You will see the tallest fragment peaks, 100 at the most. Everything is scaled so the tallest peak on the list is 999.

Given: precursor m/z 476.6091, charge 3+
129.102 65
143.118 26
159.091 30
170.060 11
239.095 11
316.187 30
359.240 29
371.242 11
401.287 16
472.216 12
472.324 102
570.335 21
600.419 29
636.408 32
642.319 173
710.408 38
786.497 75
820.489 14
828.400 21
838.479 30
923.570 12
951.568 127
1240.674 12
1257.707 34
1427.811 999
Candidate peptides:
* GLAREDWKIIRA	highly likely
Elemental formula: C64H106N20O17; Monoisotopic mass: 1426.8045 Da; Mass error: +0.7 ppm; Share of listed intensity explained: 79%; Organism: Homo sapiens; Measured neutral mass: 1426.805 Da; Order not fixed by the main ion series: G1-L2, A3-D6, I10-A12
Assignments: 359.240 = y3+ | 472.324 = y4+ | 600.419 = y5+ | 786.497 = y6+ | 1257.707 = y10+ | 642.319 = b6+ | 828.400 = b7+ | 1240.674 = y10-NH3+ | 143.118 = a2+ | 1427.811 = precursor+ | 472.216 = int ARED | 159.091 = immonium W

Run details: The origin of the sample is Homo sapiens. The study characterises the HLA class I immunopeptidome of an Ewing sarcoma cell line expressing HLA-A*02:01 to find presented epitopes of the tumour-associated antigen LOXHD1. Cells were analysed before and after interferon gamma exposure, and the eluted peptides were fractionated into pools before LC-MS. Experimental condition: run type: fraction series; strain: SK-N-MC expressing HLA-A*02:01; material: cells; health: Ewing sarcoma; treatment: untreated; extract: HLA class I peptides (bb7.2 immunoprecipitation); fraction: 2. Proteolytic digestion was not part of the sample preparation. Spectra were acquired on Orbitrap Fusion.